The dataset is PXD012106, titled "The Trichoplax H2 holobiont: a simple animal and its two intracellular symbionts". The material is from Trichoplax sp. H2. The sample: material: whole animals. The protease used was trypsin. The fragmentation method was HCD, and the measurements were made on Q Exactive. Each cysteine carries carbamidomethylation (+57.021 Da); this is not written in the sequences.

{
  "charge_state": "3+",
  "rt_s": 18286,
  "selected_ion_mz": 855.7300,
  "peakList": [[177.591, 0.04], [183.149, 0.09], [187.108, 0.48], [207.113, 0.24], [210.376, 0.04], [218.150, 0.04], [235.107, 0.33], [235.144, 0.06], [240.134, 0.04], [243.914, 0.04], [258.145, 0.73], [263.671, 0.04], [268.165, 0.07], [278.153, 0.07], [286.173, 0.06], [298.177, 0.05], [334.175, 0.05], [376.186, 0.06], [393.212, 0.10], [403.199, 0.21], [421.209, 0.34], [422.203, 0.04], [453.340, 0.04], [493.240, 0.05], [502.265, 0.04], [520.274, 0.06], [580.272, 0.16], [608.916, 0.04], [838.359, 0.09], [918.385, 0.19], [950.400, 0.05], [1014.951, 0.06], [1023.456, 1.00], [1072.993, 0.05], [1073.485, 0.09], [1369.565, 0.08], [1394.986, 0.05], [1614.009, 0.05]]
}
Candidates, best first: {"SVAYVPISGWHGDNMIEESTNMK": "90%"}
Modifications: none
Chemical formula: C111H169N29O37S2
Monoisotopic mass: 2564.1676 Da
Mass error: +0.2 ppm
Explained intensity: 82%
Backbone bonds with an ion: 9 of 22
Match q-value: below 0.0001
Neutral mass: 2564.168 Da
Peak assignments:
278.153 y2+
493.240 y4+
580.272 y5+
838.359 y7+
918.385 y16++
1023.456 y18++
1072.993 y19++
187.108 b2+
258.145 b3+
421.209 b4+
520.274 b5+
1014.951 y18-NH3++
240.134 b3-H2O+
403.199 b4-H2O+
502.265 b5-H2O+
393.212 a4+
207.113 int AY-CO
235.107 int AY
298.177 int PIS
334.175 int VAY